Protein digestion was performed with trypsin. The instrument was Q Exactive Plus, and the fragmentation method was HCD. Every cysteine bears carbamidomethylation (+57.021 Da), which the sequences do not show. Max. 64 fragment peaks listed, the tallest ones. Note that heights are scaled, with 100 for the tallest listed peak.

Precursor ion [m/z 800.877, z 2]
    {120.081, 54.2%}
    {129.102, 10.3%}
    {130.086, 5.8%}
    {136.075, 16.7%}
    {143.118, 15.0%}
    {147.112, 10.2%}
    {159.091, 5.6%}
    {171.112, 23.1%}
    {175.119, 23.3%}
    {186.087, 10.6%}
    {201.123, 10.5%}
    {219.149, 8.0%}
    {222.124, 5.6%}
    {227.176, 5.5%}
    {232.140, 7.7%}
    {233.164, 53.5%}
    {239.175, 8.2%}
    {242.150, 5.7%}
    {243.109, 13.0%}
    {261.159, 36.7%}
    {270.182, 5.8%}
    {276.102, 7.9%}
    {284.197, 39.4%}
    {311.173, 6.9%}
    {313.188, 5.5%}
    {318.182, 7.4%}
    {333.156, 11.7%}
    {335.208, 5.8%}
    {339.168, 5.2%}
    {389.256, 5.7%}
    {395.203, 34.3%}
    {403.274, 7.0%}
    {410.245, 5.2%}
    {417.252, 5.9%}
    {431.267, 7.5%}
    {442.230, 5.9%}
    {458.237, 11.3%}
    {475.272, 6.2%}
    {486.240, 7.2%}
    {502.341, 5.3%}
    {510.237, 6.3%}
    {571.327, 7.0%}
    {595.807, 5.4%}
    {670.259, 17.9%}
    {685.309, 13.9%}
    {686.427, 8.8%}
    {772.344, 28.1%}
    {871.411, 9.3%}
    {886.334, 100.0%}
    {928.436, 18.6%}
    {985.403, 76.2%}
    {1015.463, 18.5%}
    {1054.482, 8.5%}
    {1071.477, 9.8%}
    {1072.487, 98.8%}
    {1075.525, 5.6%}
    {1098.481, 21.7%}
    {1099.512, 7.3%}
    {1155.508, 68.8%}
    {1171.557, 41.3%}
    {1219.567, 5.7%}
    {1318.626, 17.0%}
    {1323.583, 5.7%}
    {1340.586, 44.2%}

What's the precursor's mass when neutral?
1599.739 Da, i.e. (m/z − 1.00728) × 2.

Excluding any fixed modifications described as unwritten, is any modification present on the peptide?
No reportable modification.

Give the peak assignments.
175.119 y1+ | 232.140 y2+ | 395.203 y3+ | 670.259 y5+ | 886.334 y7+ | 985.403 y8+ | 1098.481 y9+ | 1155.508 y10+ | 1340.586 y12+ | 261.159 b2+ | 318.182 b3+ | 233.164 a2+ | 143.118 internal GL-CO | 171.112 internal GL | 186.087 internal GQ | 243.109 internal GQG | 270.182 internal GLV | 333.156 internal FGQ | 120.081 imm F | 136.075 imm Y

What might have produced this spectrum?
{"LFGQGLVSECDYGR": "99%"}

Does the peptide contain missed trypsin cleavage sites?
None present.

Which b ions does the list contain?
b2 and b3.

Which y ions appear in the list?
y1, y2, y3, y5, y7, y8, y9, y10 and y12.

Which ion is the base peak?
The ion y7+ gives the peak at m/z 886.334; it corresponds to the last 7 residues (SECDYGR), charge 1+.